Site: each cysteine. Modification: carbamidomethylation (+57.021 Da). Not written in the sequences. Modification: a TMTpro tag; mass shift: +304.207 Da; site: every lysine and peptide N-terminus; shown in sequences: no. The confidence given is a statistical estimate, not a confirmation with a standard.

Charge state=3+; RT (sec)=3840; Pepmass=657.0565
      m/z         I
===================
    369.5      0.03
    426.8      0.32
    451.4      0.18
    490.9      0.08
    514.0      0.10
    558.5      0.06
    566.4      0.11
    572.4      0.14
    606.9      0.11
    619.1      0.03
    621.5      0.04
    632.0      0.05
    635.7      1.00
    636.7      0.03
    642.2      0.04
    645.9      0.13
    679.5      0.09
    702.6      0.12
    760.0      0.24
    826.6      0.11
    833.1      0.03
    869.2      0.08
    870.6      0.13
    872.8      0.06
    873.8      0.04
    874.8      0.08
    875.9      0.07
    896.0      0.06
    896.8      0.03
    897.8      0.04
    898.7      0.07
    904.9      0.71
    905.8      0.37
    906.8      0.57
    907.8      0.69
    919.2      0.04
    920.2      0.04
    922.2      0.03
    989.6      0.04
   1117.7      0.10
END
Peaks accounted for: y1 +K = 451.4, y2 +D = 566.4, y3 +L = 679.5, y4 +F = 826.6, y5 +Y = 989.6, y6 +Q = 1117.7, b1^2 +K = 369.5, b2^2 +D = 426.8, b3^2 +Q = 490.9, b4^2 +Y = 572.4, b5^2 +F = 645.9, b6^2 +L = 702.6, b7^2 +D = 760.0
Candidate: KDQYFLDK
Match probability: 0.99
Also possible: nothing close
Modified residues: only the fixed ones | Chemical formula: C73[13C]21H148N14[15N]6O24 | Explained intensity: 27% | Bond coverage: 7 of 7 | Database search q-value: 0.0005 | From protein: Structural maintenance of chromosomes protein 3 (SMC3, Q9UQE7) | Species: Homo sapiens | Neutral mass: 1968.148 Da | Residues whose order the peaks leave open: none

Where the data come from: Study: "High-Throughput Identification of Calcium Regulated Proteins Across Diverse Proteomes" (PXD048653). Derived from Homo sapiens. Proteome integral solubility alteration (PISA) thermal stability assays were used to find proteins whose thermostability changes with calcium, across human cell lysate, yeast lysate and mouse mitochondria. In these runs, HEK293T lysates treated with EGTA, calcium, magnesium or calcium plus magnesium were heated over a 42-62 °C gradient, and the soluble fractions were TMTpro-multiplexed and fractionated. Sample conditions: strain: HEK293T; material: cell lysate, soluble fraction after heating; treatment: thermal gradient 42-62 °C (PISA); fraction: 2. Protein digestion was performed with trypsin. Spectra were recorded on Orbitrap Eclipse using CID fragmentation. Fragments were measured at unit resolution, so match them within 0.5 m/z.